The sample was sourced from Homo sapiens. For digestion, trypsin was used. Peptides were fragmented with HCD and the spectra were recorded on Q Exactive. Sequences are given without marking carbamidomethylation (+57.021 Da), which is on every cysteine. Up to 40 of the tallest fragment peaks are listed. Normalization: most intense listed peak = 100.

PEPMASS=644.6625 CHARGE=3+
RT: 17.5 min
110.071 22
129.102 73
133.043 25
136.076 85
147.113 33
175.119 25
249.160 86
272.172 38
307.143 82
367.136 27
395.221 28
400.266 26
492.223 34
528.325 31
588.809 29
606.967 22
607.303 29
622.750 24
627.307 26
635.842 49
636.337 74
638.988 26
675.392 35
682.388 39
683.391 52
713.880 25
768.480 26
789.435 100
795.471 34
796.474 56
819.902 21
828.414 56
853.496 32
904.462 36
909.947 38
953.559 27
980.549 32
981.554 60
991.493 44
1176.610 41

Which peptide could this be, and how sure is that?
- LYDNHLGKSN(deam)NFQKPR 0.99

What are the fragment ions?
{"110.071": "immonium H", "136.076": "immonium Y", "175.119": "y1+", "249.160": "a2+", "272.172": "y2+", "367.136": "internal-DNH", "395.221": "y6++", "400.266": "y3+", "528.325": "y4+", "588.809": "y10++", "606.967": "y15+++", "607.303": "y15+++ isotope", "638.988": "precursor-NH3+++", "675.392": "y5+", "713.880": "y12++", "789.435": "y6+", "819.902": "y14-NH3++", "828.414": "y14++", "904.462": "y7+", "909.947": "y15++", "991.493": "y8+", "1176.610": "y10+"}